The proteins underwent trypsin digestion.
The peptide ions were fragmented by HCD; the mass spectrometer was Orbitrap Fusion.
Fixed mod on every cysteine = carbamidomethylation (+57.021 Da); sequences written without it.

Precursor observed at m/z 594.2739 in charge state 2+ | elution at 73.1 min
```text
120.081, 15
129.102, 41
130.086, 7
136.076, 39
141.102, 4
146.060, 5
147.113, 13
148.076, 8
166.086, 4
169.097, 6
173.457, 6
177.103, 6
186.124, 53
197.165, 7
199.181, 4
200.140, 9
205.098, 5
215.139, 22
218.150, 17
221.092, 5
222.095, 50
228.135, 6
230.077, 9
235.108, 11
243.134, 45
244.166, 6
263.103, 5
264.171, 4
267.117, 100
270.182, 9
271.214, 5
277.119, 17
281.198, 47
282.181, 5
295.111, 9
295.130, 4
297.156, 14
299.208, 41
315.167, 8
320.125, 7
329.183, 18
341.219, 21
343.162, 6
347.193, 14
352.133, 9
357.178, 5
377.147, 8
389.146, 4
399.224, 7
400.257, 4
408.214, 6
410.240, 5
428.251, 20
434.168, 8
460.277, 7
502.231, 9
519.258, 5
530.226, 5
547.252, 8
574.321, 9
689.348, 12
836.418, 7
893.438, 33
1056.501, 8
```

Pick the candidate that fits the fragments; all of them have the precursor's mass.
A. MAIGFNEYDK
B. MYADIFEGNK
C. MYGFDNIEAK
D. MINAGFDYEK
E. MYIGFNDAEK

C; MYGFDNIEAK.

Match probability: 99%
Identified fragments: [(120.081, "imm. F"), (129.102, "y1-H2O"), (130.086, "y1-NH3"), (136.076, "imm. Y"), (147.113, "y1"), (200.140, "y2-H2O"), (218.150, "y2"), (267.117, "a2"), (295.111, "b2"), (320.125, "GFD internal"), (329.183, "y3-H2O"), (343.162, "DNI internal"), (347.193, "y3"), (352.133, "b3"), (357.178, "NIE internal"), (377.147, "FDN internal"), (434.168, "GFDN internal"), (460.277, "y4"), (574.321, "y5"), (689.348, "y6"), (836.418, "y7"), (893.438, "y8"), (1056.501, "y9")]